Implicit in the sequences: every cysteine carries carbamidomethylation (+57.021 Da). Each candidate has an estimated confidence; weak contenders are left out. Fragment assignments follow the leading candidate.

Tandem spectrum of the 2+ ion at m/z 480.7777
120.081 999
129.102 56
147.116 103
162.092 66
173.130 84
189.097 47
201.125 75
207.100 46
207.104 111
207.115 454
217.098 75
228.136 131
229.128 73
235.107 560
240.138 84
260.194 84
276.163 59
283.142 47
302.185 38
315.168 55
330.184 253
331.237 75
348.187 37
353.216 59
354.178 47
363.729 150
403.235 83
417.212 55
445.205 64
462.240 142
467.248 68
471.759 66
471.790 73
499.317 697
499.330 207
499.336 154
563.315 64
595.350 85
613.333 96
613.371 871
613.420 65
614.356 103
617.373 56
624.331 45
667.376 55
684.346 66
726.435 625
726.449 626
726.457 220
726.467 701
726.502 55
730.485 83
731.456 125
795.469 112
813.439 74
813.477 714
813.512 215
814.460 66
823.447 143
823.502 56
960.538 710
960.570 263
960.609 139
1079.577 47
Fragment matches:
147.116: y1
260.194: y2
331.237: y3
499.330: y5
613.371: y6
726.449: y7
363.729: y7^2
813.477: y8
235.107: b2
348.187: b3
462.240: b4
814.460: b8
129.102: y1-H2O
795.469: y8-H2O
217.098: b2-H2O
330.184: b3-H2O
445.205: b4-NH3
684.346: b7-NH3
207.115: a2
173.130: internal SI-CO
201.125: internal SI
228.136: internal IN
283.142: internal NPA
315.168: internal SIN
354.178: internal NPAA
120.081: immonium F
Sequence: FSINPAALK 99%
Calculated mass: 959.5440 Da
Precursor error: -3.3 ppm
Explained intensity: 51%
Backbone bonds with an ion: 7 of 8
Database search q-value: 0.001

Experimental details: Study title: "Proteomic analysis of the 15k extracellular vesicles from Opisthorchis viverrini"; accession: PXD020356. Sample source (organism): Opisthorchis viverrini. Conditions of this sample: material: extracellular vesicles pelleting at 15,000 g (microvesicles); extract: EV cargo (luminal) proteins. Proteins were digested with trypsin. The mass spectrometer was TripleTOF 6600.